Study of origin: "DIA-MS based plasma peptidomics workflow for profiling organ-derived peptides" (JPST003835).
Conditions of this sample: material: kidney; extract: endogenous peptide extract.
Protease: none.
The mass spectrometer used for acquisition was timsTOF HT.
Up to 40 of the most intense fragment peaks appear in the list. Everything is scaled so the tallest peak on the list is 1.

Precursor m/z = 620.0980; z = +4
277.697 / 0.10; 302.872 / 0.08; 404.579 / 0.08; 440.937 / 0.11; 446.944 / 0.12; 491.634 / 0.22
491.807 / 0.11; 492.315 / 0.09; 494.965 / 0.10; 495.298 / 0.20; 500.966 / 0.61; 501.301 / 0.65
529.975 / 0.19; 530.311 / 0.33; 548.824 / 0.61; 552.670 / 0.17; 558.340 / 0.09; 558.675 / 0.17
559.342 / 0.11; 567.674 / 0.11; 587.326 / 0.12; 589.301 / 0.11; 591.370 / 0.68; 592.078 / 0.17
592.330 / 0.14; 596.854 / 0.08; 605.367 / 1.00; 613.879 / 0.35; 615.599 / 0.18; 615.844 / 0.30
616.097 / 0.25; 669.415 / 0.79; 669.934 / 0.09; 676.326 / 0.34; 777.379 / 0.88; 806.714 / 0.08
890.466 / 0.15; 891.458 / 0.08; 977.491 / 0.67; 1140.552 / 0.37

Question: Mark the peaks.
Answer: y5 = 589.30; y6 +S = 676.33; y7 +T = 777.38; y8 +L = 890.47; y9 +S = 977.49; y10 +Y = 1140.55; b4++ = 277.70; b8++ = 491.81; b9++ +N = 548.82; b10++ +L = 605.37; b11++ +K = 669.42; b12+++ +Y = 500.97; b13+++ +S = 529.98; b14+++ +L = 567.67; b10-NH3++ = 596.85; prec-H2O++++ = 615.60; prec-NH3++++ = 615.84; b12+++ 13C = 501.30; b13+++ 13C = 530.31; prec-NH3++++ 13C = 616.10

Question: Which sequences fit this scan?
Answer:
* RLRKSPMINLKYSLTSREGDL	very strong